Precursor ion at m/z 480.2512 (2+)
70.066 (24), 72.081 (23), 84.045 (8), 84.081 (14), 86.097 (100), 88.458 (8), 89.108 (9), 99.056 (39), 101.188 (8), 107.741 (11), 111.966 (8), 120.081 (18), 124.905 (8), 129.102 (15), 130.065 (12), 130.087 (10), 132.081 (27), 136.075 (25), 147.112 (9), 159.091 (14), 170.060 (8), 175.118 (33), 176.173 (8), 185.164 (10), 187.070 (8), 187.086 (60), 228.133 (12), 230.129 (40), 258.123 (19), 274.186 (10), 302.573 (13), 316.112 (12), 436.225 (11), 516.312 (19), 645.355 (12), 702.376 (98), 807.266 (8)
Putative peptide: AWGEEIVR
Posterior probability: 0.99
PTMs: none
Monoisotopic mass: 958.4872 Da
Mass error: +0.6 ppm
Explained intensity: 52%
Bonds covered: 5 of 7
Species: Aspergillus brasiliensis
Order not shown by the fragments: A1-W2, E5-I6
Fragment assignments: immonium L/I (86.097), y6 (702.376), a2 (230.129), y1 (175.118), immonium V (72.081), y4 (516.312), b2 (258.123), immonium W (159.091), y5 (645.355), GEE internal (316.112), y2 (274.186), immonium E-H2O (84.045), GE internal (187.070)

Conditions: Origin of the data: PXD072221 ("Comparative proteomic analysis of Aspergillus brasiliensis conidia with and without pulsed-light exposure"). Sample organism: Aspergillus brasiliensis CBS 101740. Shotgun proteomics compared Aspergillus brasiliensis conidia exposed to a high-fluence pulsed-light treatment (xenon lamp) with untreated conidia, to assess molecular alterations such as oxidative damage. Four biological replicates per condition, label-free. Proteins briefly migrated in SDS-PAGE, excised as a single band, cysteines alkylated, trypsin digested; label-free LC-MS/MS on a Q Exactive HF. Proteolysis was carried out with trypsin. Data were collected on Q Exactive HF.